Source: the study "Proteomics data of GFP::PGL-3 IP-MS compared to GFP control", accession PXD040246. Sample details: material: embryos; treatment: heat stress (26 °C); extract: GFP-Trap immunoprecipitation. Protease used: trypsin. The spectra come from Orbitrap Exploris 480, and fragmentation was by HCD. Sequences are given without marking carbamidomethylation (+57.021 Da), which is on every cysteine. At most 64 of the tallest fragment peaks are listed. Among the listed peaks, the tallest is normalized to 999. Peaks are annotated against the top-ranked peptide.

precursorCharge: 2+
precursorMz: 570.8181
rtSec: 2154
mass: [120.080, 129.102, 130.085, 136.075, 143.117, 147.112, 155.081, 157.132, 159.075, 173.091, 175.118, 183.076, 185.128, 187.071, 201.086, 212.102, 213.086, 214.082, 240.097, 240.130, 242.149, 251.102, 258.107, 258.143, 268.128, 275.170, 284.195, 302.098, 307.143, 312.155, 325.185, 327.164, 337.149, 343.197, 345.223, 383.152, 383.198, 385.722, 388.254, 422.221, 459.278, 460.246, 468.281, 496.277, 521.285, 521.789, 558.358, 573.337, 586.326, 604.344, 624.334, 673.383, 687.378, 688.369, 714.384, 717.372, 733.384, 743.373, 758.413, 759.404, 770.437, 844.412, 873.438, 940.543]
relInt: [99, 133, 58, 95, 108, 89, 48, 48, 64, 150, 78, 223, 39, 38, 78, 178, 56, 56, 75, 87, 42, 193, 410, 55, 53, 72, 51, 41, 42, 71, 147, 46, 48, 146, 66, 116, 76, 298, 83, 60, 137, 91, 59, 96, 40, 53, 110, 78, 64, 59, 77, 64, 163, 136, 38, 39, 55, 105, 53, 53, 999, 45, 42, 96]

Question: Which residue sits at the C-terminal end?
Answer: Lysine (K)

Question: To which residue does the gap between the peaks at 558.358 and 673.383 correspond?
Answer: gap=115.025; residue=aspartate (D); residue mass=115.027

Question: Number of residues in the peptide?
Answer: It has 11 residues.

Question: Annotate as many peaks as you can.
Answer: 147.112 = y1, 275.170 = y2, 388.254 = y3, 558.358 = y5, 673.383 = y6, 770.437 = y7, 385.722 = y7^2, 940.543 = y9, 201.086 = b2, 258.107 = b3, 129.102 = y1-H2O, 130.085 = y1-NH3, 258.143 = y2-NH3, 183.076 = b2-H2O, 240.097 = b3-H2O, 173.091 = a2, 157.132 = AL-CO internal, 185.128 = AL internal, 213.086 = PD internal, 242.149 = LQ internal, 284.195 = VAL internal, 312.155 = PDV internal, 496.277 = PDVAL internal, 624.334 = PDVALQ internal

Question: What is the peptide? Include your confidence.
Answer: EAGLPDVALQK
Estimated confidence: near certain, 99%